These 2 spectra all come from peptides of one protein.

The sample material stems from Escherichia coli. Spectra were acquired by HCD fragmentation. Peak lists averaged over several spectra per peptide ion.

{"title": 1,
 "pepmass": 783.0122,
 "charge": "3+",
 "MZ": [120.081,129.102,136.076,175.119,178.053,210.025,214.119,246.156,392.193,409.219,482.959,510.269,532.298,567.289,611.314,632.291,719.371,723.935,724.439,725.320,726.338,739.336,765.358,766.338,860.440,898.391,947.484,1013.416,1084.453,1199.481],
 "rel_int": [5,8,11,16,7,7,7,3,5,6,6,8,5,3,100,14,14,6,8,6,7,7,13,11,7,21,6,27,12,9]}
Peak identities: 175.119 (y1 +R) | 246.156 (y2 +A) | 409.219 (y3 +Y) | 510.269 (y4 +T) | 611.314 (y5 +T) | 726.338 (y6 +D) | 898.391 (y8 +DG) | 1013.416 (y9 +D) | 1084.453 (y10 +A) | 1199.481 (y11 +D) | 214.119 (b2 +VN) | 860.440 (b7) | 632.291 (b11++) | 725.320 (b13++ +AD) | 765.358 (y7-H2O) | 766.338 (y7-NH3) | 532.298 (b5-H2O) | 120.081 (Imm-F) | 136.076 (Imm-Y)
Suggested sequence: VNAKHYFSSNDADDGDTTYAR, firm, 99%

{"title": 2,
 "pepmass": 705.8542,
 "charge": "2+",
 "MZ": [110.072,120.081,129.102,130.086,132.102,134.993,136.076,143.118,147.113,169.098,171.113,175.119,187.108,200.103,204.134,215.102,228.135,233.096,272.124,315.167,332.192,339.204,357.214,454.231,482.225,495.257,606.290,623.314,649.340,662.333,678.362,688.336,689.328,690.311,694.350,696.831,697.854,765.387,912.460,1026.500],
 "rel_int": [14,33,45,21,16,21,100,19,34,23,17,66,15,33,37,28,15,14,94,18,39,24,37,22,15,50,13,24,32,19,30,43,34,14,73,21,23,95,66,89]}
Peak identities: 147.113 (y1 +K) | 204.134 (y2 +G) | 332.192 (y3 +Q) | 495.257 (y4 +Y) | 623.314 (y5 +Q) | 694.350 (y6 +A) | 765.387 (y7 +A) | 912.460 (y8 +F) | 1026.500 (y9 +N) | 215.102 (b2 +VD) | 272.124 (b3 +G) | 129.102 (y1-H2O) | 130.086 (y1-NH3) | 315.167 (y3-NH3) | 606.290 (y5-NH3) | 482.225 (b5-NH3) | 187.108 (a2) | 143.118 (GL-CO internal) | 171.113 (GL internal) | 200.103 (AQ internal) | 228.135 (LN internal) | 120.081 (Imm-F) | 136.076 (Imm-Y)
Suggested sequence: VDGLNFAAQYQGK, firm, 99%

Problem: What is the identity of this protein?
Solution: Putative outer membrane porin protein NmpC (nmpC, P21420).

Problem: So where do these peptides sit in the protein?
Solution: VNAKHYFSSNDADDGDTTYAR (40-60), VDGLNFAAQYQGK (166-178).

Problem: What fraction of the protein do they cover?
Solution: Residues covered: 34; residues in the protein: 365; coverage: 9%.